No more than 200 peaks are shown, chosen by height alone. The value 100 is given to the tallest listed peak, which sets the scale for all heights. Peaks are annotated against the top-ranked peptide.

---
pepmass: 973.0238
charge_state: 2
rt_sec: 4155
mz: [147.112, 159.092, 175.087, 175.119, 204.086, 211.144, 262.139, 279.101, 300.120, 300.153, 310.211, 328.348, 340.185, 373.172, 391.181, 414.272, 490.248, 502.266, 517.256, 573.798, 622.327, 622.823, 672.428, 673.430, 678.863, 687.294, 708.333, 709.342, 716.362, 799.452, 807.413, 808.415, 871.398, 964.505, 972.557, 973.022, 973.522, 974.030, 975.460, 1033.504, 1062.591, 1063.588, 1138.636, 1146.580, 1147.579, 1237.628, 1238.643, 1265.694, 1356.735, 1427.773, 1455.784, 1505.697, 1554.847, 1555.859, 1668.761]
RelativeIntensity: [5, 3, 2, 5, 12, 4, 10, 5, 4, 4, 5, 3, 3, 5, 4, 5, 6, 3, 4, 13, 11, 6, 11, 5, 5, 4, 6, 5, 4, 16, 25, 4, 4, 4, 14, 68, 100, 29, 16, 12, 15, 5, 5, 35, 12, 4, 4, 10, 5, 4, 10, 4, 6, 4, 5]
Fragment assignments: y1 147.112, y2 262.139, y3 391.181, y4 490.248, y7 799.452, y10 1138.636, b6 708.333, b7 807.413, b9 1033.504, b9^2+ 517.256, b10 1146.580, b10^2+ 573.798, b11^2+ 622.327, b12 1356.735, b12^2+ 678.863, b13 1455.784, b14 1554.847, y3-H2O 373.172, prec-NH3^2+ 964.505, prec^2+ 973.022, int(LP) 211.144, int(PLV) 310.211, int(PEL) 340.185, b11^2+ iso1 622.823, b6 iso1 709.342, b7 iso1 808.415, prec^2+ iso1 973.522, prec^2+ iso2 974.030, b10 iso1 1147.579, b14 iso1 1555.859
Proposed sequence: GHRVEEVPELPLVVEDK - 99%
Modified residues: none
Molecular formula: C86H141N23O28
Monoisotopic mass: 1944.0316 Da
Mass error: +0.7 ppm
Backbone bonds with an ion: 10 of 16
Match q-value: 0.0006
From protein: Large ribosomal subunit protein uL4 (Rpl4-ps1, A0A8I6ASF5)
Position in protein: 141-157
Organism: Rattus norvegicus
Order taken from the database: G1-E6, P8-E9

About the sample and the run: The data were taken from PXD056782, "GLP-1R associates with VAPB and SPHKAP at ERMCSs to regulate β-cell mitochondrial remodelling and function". Source organism: Rattus norvegicus. The sample: material: beta cell line (insulinoma cells); extract: anti-FLAG co-immunoprecipitate, on-bead tryptic digest. enzyme=trypsin. For these measurements the instrument was Q Exactive and fragmentation was done by HCD.